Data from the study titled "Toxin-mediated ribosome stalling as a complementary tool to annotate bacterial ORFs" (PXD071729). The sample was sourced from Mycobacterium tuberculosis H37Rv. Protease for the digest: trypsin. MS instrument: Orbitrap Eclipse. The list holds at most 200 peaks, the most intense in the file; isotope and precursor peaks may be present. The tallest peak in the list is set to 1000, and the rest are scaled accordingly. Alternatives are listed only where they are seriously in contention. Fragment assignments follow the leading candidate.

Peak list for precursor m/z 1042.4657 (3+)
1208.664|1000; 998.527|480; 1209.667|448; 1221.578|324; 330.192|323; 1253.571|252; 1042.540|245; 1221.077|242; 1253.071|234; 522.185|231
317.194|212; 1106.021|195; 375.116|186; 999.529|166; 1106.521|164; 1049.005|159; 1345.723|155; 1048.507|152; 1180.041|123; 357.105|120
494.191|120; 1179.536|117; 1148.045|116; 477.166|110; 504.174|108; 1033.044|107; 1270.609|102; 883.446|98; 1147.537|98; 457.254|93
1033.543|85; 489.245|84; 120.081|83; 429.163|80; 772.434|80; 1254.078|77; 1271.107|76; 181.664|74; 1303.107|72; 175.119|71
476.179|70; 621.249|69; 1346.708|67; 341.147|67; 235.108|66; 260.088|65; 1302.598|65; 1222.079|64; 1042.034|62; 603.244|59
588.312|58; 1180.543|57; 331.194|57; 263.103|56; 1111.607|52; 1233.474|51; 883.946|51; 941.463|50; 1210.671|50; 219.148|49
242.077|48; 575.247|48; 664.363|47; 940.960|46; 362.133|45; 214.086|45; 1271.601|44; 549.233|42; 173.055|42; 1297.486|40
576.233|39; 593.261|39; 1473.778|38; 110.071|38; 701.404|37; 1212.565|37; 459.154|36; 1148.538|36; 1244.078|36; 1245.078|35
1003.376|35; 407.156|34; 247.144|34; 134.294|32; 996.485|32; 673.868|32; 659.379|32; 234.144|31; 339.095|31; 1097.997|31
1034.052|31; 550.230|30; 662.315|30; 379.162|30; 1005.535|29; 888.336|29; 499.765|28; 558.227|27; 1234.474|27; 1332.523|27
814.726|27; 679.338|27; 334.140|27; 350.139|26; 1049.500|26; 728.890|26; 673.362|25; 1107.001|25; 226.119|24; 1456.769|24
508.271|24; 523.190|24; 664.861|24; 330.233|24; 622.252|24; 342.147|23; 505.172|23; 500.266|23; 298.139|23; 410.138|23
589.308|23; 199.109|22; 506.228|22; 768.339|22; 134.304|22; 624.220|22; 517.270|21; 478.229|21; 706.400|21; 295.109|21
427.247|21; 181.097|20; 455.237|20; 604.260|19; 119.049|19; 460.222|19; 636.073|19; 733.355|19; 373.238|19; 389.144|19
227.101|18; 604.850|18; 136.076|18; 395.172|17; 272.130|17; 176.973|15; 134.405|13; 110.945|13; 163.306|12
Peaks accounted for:
- 175.12: y1 +R
- 317.19: y3 +AA
- 489.25: y5 +GD
- 588.31: y6 +V
- 772.43: y8 +AL
- 998.53: y10 +PE
- 499.77: y10++
- 1111.61: y11 +L
- 1208.66: y12 +P
- 1345.72: y13 +H
- 673.36: y13++
- 1473.78: y14 +Q
- 883.45: y16++ +YE
- 940.96: y17++ +D
- 1048.51: y19++ +SQ
- 1106.02: y20++ +D
- 1179.54: y21++ +M[+15.9949]
- 1253.07: y22++ +F
- 1302.60: y23++ +V
- 173.06: b2 +DG
- 260.09: b3 +S
- 375.12: b4 +D
- 522.19: b5 +F
- 621.25: b6 +V
- 664.36: y13-H2O++
- 1456.77: y14-NH3
- 728.89: y14-NH3++
- 996.49: y18-NH3++
- 1147.54: y21-CH4SO++
- 1221.08: y22-CH4SO++
- 1244.08: y22-H2O++
- 1270.61: y23-CH4SO++
- 242.08: b3-H2O
- 357.11: b4-H2O
- 504.17: b5-H2O
- 603.24: b6-H2O
- 494.19: a5
- 593.26: a6
- 199.11: internal PE-CO
- 219.15: internal FV-CO
- 227.10: internal PE
- 235.11: internal DF-CO
- 247.14: internal FV
- 263.10: internal DF
- 295.11: internal FM[+15.9949]
- 298.14: internal PEA
- 407.16: internal QDY
- 410.14: internal FM[+15.9949]D
- 558.23: internal YEQH
- 110.07: imm H
- 120.08: imm F
- 136.08: imm Y
- 500.27: y10++ isotope
- 505.17: b5-H2O isotope
- 523.19: b5 isotope
- 622.25: b6 isotope
- 664.86: y13-H2O++ isotope
- 673.87: y13++ isotope
- 883.95: y16++ isotope
- 941.46: y17++ isotope
- 999.53: y10 isotope
- 1049.01: y19++ isotope
- 1049.50: y19++ 2nd isotope
- 1106.52: y20++ isotope
- 1148.05: y21-CH4SO++ isotope
- 1148.54: y21-CH4SO++ 2nd isotope
- 1180.04: y21++ isotope
- 1180.54: y21++ 2nd isotope
- 1209.67: y12 isotope
- 1210.67: y12 2nd isotope
- 1221.58: y22-CH4SO++ isotope
- 1222.08: y22-CH4SO++ 2nd isotope
- 1253.57: y22++ isotope
- 1254.08: y22++ 2nd isotope
- 1271.11: y23-CH4SO++ isotope
- 1271.60: y23-CH4SO++ 2nd isotope
- 1303.11: y23++ isotope
Peptide call: DGSDFVFM[+15.9949]DSQDYEQHPLPEALVGDAAR (prob. 99%)
Elemental formula: C135H197N35O49S
Theoretical neutral mass: 3124.3720 Da
Precursor mass error: +1.0 ppm
Matched intensity: 72%
Bond coverage: 20 of 27
Protein: Elongation factor P (efp, P9WNM3)
Species: Mycobacterium tuberculosis
Residues the ladder does not order: D1-G2, S10-Q11, Y13-E14, P19-E20, A21-L22, G24-D25